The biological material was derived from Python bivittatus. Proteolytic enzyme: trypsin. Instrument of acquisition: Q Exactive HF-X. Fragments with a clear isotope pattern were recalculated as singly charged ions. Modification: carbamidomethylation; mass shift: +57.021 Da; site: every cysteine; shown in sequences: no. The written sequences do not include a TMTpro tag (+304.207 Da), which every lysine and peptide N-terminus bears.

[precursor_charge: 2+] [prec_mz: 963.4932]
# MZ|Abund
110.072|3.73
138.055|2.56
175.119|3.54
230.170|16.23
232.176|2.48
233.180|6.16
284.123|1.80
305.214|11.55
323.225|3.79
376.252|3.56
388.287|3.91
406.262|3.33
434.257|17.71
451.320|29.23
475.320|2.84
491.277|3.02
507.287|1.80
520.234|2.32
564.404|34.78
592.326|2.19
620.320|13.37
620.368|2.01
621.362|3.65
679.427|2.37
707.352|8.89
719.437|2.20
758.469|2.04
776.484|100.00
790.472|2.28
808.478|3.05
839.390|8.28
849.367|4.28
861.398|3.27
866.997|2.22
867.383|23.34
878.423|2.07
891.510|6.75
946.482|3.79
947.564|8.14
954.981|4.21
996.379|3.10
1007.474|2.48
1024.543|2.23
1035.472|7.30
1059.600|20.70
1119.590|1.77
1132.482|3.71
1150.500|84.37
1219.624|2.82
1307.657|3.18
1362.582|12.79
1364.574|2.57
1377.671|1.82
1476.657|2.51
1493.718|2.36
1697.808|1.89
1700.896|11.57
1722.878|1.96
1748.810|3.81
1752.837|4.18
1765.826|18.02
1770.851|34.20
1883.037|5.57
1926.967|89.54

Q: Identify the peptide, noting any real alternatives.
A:
1. EGESCPADPDLK 99%

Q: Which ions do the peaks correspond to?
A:
y4 776.484
b8 1150.500
y2 564.404
y1 451.320
b5 867.383
y7 1059.600
b1 434.257
b3 620.320
b10 1362.582
cleaved tag 305.214
b4 707.352
a5 839.390
b7 1035.472
y5 891.510
b5-18 849.367
prec-17^2 954.981
b8-18 1132.482
a1 406.262
b2 491.277
y8 1219.624
a7 1007.474
y3 679.427
a3 592.326
y4-18 758.469
int PAD 284.123